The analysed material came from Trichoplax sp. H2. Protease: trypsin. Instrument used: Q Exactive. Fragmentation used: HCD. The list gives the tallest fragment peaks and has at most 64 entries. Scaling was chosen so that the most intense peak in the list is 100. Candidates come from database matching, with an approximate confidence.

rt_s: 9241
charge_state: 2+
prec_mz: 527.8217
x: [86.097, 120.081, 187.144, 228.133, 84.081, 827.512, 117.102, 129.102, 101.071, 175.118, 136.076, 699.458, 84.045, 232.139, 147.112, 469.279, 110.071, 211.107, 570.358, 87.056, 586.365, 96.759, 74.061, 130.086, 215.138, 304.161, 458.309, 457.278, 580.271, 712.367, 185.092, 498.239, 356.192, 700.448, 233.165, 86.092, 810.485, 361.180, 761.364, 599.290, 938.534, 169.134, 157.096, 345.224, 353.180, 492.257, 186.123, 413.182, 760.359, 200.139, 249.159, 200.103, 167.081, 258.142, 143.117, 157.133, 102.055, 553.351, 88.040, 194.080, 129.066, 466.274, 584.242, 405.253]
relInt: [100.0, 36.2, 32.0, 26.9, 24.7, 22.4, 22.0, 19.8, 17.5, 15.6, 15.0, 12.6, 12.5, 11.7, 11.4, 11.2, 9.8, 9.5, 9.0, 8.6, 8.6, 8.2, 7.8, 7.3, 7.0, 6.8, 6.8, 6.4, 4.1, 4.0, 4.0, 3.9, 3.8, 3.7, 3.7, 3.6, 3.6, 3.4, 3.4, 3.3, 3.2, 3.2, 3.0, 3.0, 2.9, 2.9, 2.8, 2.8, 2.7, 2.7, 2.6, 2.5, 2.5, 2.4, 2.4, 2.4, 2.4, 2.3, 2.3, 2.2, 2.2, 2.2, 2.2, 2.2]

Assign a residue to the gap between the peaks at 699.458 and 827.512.
The gap equals 128.054 and corresponds to glutamine (Q), which has a residue mass of 128.059.

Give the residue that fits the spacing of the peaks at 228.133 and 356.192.
The spacing of 128.059 matches glutamine (Q), whose residue mass is 128.059.

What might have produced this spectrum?
VQQLQLLGR
Posterior probability: 0.99
Other candidates: none

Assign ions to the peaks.
84.05 imm Q-NH3
86.10 imm L/I
101.07 imm Q
175.12 y1
200.14 a2
211.11 b2-NH3
228.13 b2
232.14 y2
345.22 y3
356.19 b3
458.31 y4
469.28 b4
586.37 y5
699.46 y6
810.49 y7-NH3
827.51 y7
938.53 y8-NH3

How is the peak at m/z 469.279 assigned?
At m/z 469.279: b4, corresponding to the first 4 residues (VQQL), charge 1+.

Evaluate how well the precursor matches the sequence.
Error in ppm: -0.6 (calculated m/z 527.8220).

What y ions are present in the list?
y1, y2, y3, y4, y5, y6 and y7.

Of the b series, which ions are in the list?
b2, b3 and b4.